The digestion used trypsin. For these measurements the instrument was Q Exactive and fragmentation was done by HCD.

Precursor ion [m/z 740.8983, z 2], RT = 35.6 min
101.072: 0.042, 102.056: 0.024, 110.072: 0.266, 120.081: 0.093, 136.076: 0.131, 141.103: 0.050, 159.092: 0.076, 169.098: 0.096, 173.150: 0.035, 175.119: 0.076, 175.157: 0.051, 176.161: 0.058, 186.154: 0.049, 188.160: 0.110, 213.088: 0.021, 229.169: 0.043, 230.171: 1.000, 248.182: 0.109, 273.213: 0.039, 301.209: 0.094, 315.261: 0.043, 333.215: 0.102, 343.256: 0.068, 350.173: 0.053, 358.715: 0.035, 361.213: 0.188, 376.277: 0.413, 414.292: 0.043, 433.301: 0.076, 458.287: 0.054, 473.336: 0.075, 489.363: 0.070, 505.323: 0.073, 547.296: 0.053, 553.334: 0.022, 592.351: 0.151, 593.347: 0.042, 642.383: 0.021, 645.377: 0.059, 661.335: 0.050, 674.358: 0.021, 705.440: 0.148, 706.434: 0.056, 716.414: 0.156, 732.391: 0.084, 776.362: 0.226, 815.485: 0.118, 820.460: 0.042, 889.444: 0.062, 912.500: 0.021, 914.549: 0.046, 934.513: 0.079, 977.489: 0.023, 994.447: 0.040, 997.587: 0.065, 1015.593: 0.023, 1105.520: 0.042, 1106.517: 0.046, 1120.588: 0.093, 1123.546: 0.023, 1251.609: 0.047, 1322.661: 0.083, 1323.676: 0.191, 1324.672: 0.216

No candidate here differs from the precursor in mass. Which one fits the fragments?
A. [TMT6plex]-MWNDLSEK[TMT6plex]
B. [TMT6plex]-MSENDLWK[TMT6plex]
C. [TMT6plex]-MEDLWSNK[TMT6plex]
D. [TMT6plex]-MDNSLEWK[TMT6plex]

Best fit: A

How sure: very strong, 99%
Explained peaks: [(230.171, "tag ion"), (376.277, "y1"), (776.362, "b4"), (361.213, "b1"), (592.351, "y3"), (705.440, "y4"), (333.215, "a1"), (1120.588, "y7"), (732.391, "prec-NH3 2+"), (934.513, "y6"), (159.092, "imm W"), (505.323, "y2"), (889.444, "b5"), (547.296, "b2"), (661.335, "b3"), (1106.517, "b7 M+1"), (1105.520, "b7"), (820.460, "y5"), (102.056, "imm E")]